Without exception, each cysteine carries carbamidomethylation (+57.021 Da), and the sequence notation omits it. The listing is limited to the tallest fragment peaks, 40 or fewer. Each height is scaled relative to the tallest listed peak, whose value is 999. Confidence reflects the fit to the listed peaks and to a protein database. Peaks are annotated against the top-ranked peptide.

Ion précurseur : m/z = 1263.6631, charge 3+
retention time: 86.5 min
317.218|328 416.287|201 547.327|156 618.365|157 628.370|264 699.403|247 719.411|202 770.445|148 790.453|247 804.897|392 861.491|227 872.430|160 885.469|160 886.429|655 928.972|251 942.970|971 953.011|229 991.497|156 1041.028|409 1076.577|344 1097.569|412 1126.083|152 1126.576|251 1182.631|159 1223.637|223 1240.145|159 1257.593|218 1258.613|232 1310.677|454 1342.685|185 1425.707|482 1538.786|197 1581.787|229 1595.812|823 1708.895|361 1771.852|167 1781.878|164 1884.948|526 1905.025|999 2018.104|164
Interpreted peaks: 317.218 = y3; 416.287 = y4; 547.327 = y5; 618.365 = y6; 628.370 = b6; 699.403 = b7; 719.411 = y7; 770.445 = b8; 790.453 = y8; 804.897 = b15(2+); 861.491 = y9; 885.469 = b9; 886.429 = b16(2+); 942.970 = b17(2+); 953.011 = y19(2+); 991.497 = b18(2+); 1041.028 = b19(2+); 1076.577 = y11; 1097.569 = b20(2+); 1126.083 = b21(2+); 1126.576 = b21(2+) isotope; 1182.631 = b22(2+); 1223.637 = y12; 1240.145 = b23(2+); 1310.677 = y13; 1342.685 = b13; 1425.707 = y14; 1538.786 = y15; 1595.812 = y16; 1708.895 = y17; 1771.852 = b16; 1884.948 = b17; 1905.025 = y19; 2018.104 = y20
Best hit: KVESALAADETLNHEYLPVLGLDSFSQAATAMVLGK (prob. 90%)
Mods: none; Calculated monoisotopic mass: 3787.9342 Da; Precursor error: +8.8 ppm; Explained intensity: 90%; Bonds covered: 23 of 35; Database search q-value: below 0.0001; Precursor neutral mass: 3787.967 Da; Residues the ladder does not order: K1-L6, E10-N13, H14-E15, S26-Q27, L34-K36

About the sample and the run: organism=Nasonia vitripennis. The sample was digested using trypsin. Instrument: Q Exactive HF.